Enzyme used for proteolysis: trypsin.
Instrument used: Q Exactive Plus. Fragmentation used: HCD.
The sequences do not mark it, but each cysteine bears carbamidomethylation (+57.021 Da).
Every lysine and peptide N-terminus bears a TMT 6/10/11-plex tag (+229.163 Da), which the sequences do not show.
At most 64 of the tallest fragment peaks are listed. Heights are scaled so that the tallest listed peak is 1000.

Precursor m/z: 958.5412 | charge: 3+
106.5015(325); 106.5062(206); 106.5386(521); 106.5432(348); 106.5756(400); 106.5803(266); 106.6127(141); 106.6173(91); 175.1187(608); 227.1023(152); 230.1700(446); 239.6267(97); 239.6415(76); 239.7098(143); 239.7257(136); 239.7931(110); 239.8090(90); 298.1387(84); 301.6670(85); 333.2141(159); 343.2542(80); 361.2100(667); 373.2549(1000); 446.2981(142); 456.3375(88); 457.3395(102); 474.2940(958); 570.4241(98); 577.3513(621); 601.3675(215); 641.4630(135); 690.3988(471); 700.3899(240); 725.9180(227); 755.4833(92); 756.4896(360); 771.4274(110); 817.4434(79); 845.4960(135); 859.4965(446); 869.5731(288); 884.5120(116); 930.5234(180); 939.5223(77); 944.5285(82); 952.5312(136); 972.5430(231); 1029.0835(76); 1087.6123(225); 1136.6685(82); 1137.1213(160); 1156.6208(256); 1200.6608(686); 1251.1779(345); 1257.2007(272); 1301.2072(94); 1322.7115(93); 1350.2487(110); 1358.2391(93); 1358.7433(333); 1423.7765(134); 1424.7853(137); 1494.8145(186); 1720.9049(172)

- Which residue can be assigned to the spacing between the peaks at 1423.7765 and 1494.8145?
  The distance between the peaks is 71.0380, which fits the residue mass of alanine (A), 71.0371.

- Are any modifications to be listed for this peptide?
  The answer is no.

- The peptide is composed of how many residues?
  A total of 24 residues.

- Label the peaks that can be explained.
  175.12 → y_1+ +R
373.25 → y_3+ +VV
601.37 → y_5+ +LD
817.44 → y_7+ +SE
930.52 → y_8+ +L
1156.62 → y_10+ +PE
1423.78 → y_13+ +PGL
1494.81 → y_14+ +A
1720.90 → y_16+ +PE
1087.61 → y_20++
1200.66 → y_22++ +PE
1257.20 → y_23++ +L
361.21 → b_1+ +M
474.29 → b_2+ +L
700.39 → b_4+ +PE
771.43 → b_5+ +A
884.51 → b_6+ +L
577.35 → b_8++ +LR
690.40 → b_10++ +PE
725.92 → b_11++ +A
859.50 → b_14++ +PGL
972.54 → b_16++ +PE
1029.08 → b_17++ +L
1137.12 → b_19++ +SE
1251.18 → b_21++ +LD
1350.25 → b_23++ +VV
1136.67 → b_8-NH3+
333.21 → a_1+
446.30 → a_2+
952.53 → precursor-H2O+++
227.10 → internal PE
298.14 → internal PEA
230.17 → intact tag
1424.79 → y_13+ M+1

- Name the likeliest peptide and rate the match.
  MLPEALLRPEAPGLPELSELDVVR
Posterior probability: 0.99

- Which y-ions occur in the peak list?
  y1, y3, y5, y7, y8, y10, y13, y14, y16, y20, y22 and y23.